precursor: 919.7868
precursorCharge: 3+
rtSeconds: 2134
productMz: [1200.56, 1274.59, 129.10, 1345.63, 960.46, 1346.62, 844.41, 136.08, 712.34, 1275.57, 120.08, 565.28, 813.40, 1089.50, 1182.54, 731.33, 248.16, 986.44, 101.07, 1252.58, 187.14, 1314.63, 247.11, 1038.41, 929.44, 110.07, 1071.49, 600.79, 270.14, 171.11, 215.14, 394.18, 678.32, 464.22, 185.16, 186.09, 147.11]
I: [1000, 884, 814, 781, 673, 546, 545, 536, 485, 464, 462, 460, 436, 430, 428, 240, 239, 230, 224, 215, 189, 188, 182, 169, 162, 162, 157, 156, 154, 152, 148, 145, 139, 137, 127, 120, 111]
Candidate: TIKLENGDDVDLVAGQEFTFTTDTK (0.90)
Modifications: none
Elemental formula: C120H189N29O45
Monoisotopic mass: 2756.3392 Da
Error: -0.2 ppm
Matched intensity: 62%
Bonds covered: 11 of 24
Source protein: Pyruvate kinase (VC_0485, Q9KUN0)
Location: 74-98
Taxon: Vibrio cholerae
Precursor neutral mass: 2756.339 Da
Order not fixed by the main ion series: T1-I2, K3-D11, L12-V13, G15-Q16, T21-D23
Peak labels: 101.07 [imm. Q] | 120.08 [imm. F] | 129.10 [y1-H2O] | 147.11 [y1] | 171.11 [internal VA] | 186.09 [internal GQ] | 187.14 [a2] | 215.14 [b2] | 248.16 [y2] | 565.28 [y5] | 600.79 [b11^2+] | 712.34 [y6] | 813.40 [y7] | 960.46 [y8] | 1071.49 [y9-H2O] | 1089.50 [y9] | 1200.56 [b11] | 1274.59 [y11] | 1345.63 [y12]

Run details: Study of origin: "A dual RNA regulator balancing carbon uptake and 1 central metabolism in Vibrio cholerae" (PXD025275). Sample species: Vibrio cholerae O1 biovar El Tor str. N16961. Co-immunoprecipitation proteomics to identify proteins binding the small protein VcdP in Vibrio cholerae. Wild-type cells carrying an empty vector control or a SPA-tagged VcdP over-expression plasmid were pulled down with anti-FLAG antibody, in three replicates each. Sample conditions: material: cell lysate immunoprecipitate; genotype: wild type with empty vector control; treatment: anti-FLAG pull-down; medium: LB; time: mid-log phase. enzyme=trypsin. Measured on Q Exactive Plus (HCD).